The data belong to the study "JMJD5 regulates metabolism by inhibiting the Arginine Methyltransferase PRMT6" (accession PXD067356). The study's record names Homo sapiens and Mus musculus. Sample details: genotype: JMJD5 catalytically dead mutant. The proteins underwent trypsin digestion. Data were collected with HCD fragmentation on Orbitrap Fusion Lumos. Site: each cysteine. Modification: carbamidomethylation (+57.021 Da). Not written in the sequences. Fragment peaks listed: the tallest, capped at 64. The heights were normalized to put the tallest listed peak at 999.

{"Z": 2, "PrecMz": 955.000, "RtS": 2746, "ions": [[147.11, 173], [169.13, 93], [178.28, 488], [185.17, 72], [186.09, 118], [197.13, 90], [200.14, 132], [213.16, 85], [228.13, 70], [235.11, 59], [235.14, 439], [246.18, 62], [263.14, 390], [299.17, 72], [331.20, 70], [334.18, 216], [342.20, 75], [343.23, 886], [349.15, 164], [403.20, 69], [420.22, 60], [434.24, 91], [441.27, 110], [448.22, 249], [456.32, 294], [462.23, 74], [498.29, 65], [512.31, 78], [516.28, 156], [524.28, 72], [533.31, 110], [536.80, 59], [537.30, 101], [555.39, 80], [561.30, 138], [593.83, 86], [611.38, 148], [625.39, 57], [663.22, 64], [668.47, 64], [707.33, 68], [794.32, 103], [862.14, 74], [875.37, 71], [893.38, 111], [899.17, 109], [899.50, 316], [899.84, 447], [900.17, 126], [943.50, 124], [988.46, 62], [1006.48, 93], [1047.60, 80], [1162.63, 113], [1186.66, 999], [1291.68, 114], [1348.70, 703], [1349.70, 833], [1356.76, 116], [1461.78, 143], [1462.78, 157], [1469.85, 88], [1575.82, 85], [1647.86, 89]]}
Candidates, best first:
1. VYANIGEDTYDIVIPVK (99%)
PTMs: none | Calculated mass: 1907.9880 Da | Explained intensity: 52% | Backbone bonds with an ion: 13 of 16 | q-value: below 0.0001 | Measured neutral mass: 1907.985 Da | Stretches of unproven order: V1-Y2, T9-D11
Peak labels:
147.11: y1
235.14: a2
246.18: y2
263.14: b2
299.17: int. ANI
334.18: b3
343.23: y3
349.15: int. YAN
420.22: a4
441.27: int. DIVI
448.22: b4
456.32: y4
462.23: int. YANI
533.31: a5
555.39: y5
561.30: b5
668.47: y6
1047.60: y9
1162.63: y10
1291.68: y11
1348.70: y12
1349.70: y12 M+1
1461.78: y13
1462.78: y13 M+1
1575.82: y14